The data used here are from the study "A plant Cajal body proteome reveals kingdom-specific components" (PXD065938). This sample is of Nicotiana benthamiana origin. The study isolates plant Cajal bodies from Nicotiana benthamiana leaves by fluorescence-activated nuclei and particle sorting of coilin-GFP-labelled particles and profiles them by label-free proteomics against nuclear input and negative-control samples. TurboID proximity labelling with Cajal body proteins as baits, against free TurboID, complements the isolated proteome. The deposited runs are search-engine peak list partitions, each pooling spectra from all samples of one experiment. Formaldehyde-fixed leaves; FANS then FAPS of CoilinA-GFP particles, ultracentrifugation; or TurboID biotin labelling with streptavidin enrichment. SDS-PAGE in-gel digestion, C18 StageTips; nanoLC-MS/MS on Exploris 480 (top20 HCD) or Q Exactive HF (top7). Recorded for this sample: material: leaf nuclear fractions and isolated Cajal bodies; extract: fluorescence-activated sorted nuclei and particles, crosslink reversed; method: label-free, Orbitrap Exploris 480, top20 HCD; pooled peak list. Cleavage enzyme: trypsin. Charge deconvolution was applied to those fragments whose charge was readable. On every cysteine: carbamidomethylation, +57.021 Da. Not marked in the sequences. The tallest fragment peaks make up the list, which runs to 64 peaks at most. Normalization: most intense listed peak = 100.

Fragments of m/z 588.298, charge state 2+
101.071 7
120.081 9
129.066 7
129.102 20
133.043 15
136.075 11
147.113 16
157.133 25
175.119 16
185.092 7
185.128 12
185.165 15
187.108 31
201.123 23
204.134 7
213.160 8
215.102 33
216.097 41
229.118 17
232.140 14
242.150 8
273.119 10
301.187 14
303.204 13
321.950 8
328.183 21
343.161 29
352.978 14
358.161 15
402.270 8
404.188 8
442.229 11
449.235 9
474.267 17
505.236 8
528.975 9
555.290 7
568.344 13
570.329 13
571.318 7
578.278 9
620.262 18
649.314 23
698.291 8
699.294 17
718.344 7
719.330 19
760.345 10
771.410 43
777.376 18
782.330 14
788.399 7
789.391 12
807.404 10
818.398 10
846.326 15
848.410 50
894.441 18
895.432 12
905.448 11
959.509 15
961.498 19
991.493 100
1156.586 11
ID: DVIAQAQ[+0.9840]SGTGK (prob. 0.99)
Formula: C48H82N14O20
Backbone bonds with an ion: 8 of 11
Neutral mass: 1174.581 Da
Peak annotations: 147.113 = y1; 204.134 = y2; 449.235 = y5; 578.278 = y6; 649.314 = y7; 777.376 = y8; 848.410 = y9; 961.498 = y10; 215.102 = b2; 328.183 = b3; 129.102 = y1-H2O; 760.345 = y8-NH3; 187.108 = a2; 216.097 = internal GTG; 101.071 = immonium Q